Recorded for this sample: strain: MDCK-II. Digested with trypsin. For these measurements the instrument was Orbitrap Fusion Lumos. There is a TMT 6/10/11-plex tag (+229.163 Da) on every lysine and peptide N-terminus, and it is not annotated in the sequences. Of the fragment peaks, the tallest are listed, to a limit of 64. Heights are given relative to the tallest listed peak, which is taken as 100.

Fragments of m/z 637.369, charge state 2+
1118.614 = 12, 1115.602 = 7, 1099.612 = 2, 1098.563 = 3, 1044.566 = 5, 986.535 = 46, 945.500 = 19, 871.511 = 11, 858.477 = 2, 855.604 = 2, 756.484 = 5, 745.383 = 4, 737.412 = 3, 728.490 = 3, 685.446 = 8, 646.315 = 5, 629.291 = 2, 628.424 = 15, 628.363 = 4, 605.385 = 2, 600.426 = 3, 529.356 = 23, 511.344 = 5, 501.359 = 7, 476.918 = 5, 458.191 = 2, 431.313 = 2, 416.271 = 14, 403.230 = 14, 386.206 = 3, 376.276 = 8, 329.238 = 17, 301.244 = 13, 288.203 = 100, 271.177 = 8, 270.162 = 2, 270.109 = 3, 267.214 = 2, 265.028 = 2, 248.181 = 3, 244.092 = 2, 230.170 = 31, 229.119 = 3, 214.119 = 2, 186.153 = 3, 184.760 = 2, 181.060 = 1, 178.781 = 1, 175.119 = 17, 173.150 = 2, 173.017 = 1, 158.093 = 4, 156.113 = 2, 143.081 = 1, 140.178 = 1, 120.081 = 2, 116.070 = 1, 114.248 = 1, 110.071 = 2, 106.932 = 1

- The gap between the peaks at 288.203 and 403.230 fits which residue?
  The difference is 115.027, which corresponds to aspartate (D), residue mass 115.027.

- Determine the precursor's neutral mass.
  1272.723 Da, i.e. (m/z − 1.00728) × 2.

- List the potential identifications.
  VSLVGADDLR
Assignment confidence: secure

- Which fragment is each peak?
  y1 175.12, y2 288.20, y3 403.23, y6 646.32, y7 745.38, y9 945.50, b1 329.24, b2 416.27, b3 529.36, b4 628.42, b5 685.45, b6 756.48, b7 871.51, b8 986.54, b9 1099.61, y1-NH3 158.09, y2-NH3 271.18, y3-NH3 386.21, y6-NH3 629.29, b3-H2O 511.34, a1 301.24, a3 501.36, a4 600.43, a6 728.49, parent-H2O^2 628.36, int. DL 229.12, int. GAD 244.09, whole tag 230.17

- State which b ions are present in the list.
  b1, b2, b3, b4, b5, b6, b7, b8 and b9.

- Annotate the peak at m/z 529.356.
  The ion b3 accounts for m/z 529.356: the first 3 residues (VSL), charge 1+.

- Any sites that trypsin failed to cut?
  None.

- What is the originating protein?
  Protein scribble homolog (SCRIB, A0A8P0N4K0), residues 1339 to 1348 (other genes whose proteins hold it: 3).